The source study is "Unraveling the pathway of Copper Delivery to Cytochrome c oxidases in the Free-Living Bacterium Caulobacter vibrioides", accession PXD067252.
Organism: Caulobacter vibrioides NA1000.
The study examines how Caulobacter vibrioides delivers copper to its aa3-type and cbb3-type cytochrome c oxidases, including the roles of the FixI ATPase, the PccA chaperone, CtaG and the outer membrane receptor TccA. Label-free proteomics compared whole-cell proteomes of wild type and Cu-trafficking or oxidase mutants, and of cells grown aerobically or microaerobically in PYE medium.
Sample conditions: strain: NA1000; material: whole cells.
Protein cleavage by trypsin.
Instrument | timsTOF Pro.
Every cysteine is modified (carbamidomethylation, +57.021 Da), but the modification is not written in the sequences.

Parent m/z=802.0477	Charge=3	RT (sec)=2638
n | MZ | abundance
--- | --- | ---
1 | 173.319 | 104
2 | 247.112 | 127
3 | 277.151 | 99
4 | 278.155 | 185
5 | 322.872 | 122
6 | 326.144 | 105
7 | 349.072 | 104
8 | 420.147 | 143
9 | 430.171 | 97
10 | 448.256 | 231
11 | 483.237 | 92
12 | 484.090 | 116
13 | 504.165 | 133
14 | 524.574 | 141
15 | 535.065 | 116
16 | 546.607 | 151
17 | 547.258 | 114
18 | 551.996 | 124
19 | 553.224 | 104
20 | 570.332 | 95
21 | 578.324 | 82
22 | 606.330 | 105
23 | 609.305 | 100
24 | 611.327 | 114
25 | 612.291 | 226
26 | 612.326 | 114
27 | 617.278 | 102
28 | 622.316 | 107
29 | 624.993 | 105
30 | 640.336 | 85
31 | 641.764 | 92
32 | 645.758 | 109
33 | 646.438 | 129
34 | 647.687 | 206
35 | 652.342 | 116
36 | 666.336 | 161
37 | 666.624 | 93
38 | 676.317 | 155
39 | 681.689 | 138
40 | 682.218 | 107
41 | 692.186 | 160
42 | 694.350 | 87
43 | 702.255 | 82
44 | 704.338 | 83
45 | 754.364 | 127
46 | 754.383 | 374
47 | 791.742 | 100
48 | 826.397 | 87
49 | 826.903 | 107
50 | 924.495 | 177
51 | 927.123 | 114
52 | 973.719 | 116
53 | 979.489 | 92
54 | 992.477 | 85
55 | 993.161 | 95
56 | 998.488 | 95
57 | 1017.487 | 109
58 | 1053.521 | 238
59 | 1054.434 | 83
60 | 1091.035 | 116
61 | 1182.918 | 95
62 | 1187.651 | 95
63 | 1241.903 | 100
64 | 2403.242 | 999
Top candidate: DPSILNNPQNEEEEALYAVMK
How sure: 0.90
Molecular formula: C103H162N26O38S
Theoretical neutral mass: 2403.1264 Da
Mass error: -2.1 ppm
Intensity explained: 16%
Cleavages seen: 8 of 20
Taxon: Caulobacter vibrioides
Precursor neutral mass: 2403.121 Da
Stretches of unproven order: D1-N6, P8-Q9, N10-E12, E14-L16, A18-V19, M20-K21
Ion assignments: y9 (1053.52); y4 (448.26); y2 (278.16); y8 (924.50); b7 (754.36); y5 (611.33); b6-H2O (622.32); b9 (979.49); b6 (640.34); y12-H2O++ (704.34)